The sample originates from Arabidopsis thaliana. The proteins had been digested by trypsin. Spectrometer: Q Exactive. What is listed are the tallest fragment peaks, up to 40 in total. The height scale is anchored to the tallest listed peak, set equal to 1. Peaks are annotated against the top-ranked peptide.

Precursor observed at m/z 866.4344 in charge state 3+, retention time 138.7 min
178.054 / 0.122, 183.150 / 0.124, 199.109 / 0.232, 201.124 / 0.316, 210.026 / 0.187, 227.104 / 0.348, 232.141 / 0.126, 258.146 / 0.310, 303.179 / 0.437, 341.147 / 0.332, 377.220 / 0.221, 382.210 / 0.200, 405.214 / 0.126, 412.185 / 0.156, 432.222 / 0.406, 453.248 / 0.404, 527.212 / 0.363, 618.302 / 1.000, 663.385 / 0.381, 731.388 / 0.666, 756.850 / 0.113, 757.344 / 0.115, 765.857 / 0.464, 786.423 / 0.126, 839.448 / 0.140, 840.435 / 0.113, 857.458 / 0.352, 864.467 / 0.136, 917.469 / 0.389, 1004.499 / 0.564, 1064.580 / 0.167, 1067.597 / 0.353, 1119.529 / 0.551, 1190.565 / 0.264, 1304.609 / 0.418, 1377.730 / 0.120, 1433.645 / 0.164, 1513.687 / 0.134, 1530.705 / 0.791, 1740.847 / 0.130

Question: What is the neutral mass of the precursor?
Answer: 2596.281 Da, from (m/z − 1.00728) × 3.

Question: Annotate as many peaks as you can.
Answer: [(303.18, "y2 +QR"), (432.22, "y3 +E"), (618.30, "y4 +W"), (731.39, "y5 +L"), (917.47, "y6 +W"), (1004.50, "y7 +S"), (1119.53, "y8 +D"), (1190.57, "y9 +A"), (1304.61, "y10 +N"), (1433.65, "y11 +E"), (1530.71, "y12 +P"), (765.86, "y12^2+"), (1740.85, "y14 +PI"), (201.12, "b2 +TV"), (258.15, "b3 +G"), (405.21, "b4 +F"), (786.42, "b8"), (857.46, "b9 +A"), (1067.60, "b11 +PI"), (1513.69, "y12-NH3"), (756.85, "y12-H2O^2+"), (757.34, "y12-NH3^2+"), (839.45, "b9-H2O"), (840.44, "b9-NH3"), (377.22, "a4"), (199.11, "int PE-CO"), (227.10, "int PE"), (341.15, "int PEN"), (382.21, "int PGIN"), (412.19, "int PENA"), (453.25, "int PGINA"), (527.21, "int PENAD")]

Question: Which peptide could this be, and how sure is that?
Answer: TVGFPGINAPIPENADSWLWEQR
How sure: very strong, 99%
Lower-ranked matches: n/a

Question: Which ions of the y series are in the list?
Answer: y2, y3, y4, y5, y6, y7, y8, y9, y10, y11, y12 and y14.

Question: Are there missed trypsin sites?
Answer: The peptide contains none.